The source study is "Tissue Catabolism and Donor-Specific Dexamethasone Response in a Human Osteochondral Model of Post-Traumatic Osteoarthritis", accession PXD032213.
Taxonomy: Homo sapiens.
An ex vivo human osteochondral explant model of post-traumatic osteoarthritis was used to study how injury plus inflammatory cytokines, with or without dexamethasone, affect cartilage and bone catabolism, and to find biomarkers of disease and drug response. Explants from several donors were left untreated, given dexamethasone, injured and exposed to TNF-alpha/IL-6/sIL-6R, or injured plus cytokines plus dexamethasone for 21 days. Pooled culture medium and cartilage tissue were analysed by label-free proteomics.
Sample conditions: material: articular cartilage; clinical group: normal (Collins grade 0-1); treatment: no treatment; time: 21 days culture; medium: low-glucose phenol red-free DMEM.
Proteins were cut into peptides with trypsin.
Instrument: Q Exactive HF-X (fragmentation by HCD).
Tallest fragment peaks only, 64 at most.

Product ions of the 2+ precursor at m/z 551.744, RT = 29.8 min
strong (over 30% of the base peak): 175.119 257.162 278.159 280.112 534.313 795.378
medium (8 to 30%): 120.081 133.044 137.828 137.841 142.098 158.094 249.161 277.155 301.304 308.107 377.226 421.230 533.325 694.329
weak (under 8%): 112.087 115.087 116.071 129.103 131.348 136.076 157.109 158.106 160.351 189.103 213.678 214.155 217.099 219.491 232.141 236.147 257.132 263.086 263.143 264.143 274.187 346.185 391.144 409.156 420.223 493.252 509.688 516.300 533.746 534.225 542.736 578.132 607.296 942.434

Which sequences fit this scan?
C(cam)FTSNFNGR [99%]

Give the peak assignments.
  112.087 R-NH3 immonium
  120.081 F immonium
  133.044 a(1)+
  157.109 y(1)-H2O+
  158.094 y(1)-NH3+
  175.119 y(1)+
  232.141 y(2)+
  280.112 a(2)+
  308.107 b(2)+
  346.185 y(3)+
  391.144 b(3)-H2O+
  409.156 b(3)+
  493.252 y(4)+
  542.736 prec-H2O++
  607.296 y(5)+
  694.329 y(6)+
  795.378 y(7)+